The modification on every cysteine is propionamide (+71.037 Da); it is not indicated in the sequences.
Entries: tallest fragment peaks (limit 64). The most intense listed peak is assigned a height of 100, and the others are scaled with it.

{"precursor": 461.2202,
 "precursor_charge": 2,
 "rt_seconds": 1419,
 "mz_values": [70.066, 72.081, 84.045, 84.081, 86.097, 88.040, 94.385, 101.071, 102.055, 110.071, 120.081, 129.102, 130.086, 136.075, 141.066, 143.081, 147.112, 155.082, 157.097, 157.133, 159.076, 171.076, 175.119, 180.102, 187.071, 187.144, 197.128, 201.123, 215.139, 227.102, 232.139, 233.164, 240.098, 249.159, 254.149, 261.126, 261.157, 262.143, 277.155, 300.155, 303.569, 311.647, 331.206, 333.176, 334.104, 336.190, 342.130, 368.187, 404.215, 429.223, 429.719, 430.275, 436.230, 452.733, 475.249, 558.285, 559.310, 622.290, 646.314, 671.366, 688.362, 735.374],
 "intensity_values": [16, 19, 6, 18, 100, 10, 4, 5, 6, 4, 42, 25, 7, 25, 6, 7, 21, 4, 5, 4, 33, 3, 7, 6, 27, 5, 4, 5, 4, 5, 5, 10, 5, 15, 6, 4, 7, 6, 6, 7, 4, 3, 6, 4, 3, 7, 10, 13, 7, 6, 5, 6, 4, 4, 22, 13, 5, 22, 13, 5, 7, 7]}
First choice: DALM(ox)AAADK (99%)
Modified residues: oxidation on M4
Elemental formula: C37H64N10O15S
Error: -1.6 ppm
Bond coverage: 7 of 8
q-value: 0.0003
Species: Bos taurus
Stretches of unproven order: D1-A2
Interpreted peaks: 147.112 = y1+; 262.143 = y2+; 333.176 = y3+; 404.215 = y4+; 475.249 = y5+; 622.290 = y6+; 311.647 = y6++; 735.374 = y7+; 368.187 = y7++; 187.071 = b2+; 300.155 = b3+; 129.102 = y1-H2O+; 130.086 = y1-NH3+; 558.285 = y6-CH4SO+; 336.190 = y7-CH4SO++; 88.040 = a1+; 159.076 = a2+; 429.223 = p-CH4SO++; 143.081 = int. AA; 261.126 = int. LM(ox); 84.081 = K-NH3 immonium; 86.097 = L/I immonium

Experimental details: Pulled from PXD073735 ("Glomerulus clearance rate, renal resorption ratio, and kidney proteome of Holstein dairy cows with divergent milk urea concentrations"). Sampled organism(s): Bos taurus. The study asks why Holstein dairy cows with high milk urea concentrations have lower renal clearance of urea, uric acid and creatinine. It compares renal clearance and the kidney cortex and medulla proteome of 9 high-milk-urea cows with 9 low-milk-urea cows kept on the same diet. Conditions of this sample: strain: German Holstein; material: kidney cortex and medulla; medium: total mixed ration, 15% crude protein. Digestion was done with trypsin. For these measurements the instrument was Q Exactive HF.